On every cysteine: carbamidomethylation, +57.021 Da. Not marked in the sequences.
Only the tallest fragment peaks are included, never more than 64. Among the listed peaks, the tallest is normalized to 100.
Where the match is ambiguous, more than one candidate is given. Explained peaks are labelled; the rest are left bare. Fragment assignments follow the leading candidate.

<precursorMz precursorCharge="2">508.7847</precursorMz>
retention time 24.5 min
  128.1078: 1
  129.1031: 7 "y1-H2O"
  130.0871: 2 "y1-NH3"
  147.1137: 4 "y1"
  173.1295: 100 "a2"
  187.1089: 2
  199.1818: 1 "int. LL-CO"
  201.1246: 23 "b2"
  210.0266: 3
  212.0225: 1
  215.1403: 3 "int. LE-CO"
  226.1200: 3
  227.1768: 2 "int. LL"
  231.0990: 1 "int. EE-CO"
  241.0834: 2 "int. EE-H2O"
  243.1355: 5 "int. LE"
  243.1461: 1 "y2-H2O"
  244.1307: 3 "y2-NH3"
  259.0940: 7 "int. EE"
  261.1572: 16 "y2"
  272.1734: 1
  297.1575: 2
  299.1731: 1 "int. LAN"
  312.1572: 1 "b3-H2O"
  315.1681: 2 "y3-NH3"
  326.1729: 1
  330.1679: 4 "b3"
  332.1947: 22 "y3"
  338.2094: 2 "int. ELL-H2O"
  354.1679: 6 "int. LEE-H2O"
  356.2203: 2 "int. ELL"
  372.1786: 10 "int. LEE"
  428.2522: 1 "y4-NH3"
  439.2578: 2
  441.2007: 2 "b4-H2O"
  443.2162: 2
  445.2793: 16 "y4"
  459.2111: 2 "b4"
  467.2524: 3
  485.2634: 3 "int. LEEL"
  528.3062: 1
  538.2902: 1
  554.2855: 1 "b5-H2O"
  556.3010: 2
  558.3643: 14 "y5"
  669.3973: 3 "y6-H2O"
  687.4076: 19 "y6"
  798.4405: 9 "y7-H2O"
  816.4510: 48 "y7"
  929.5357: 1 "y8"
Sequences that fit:
  SLEELLANK | 0.99
Mods: none
Elemental formula: C44H77N11O16
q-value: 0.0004
Observed mass: 1015.555 Da

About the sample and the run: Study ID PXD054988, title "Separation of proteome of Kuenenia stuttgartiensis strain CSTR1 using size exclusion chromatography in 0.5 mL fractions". Source organism: Candidatus Kuenenia stuttgartensis. Experimental condition: run type: fraction series; strain: CSTR1; material: cell extract; extract: size exclusion fraction F18 (0.5 mL); fraction: F18. Proteolysis was carried out with trypsin. The peptide ions were fragmented by HCD; the mass spectrometer was Orbitrap Fusion.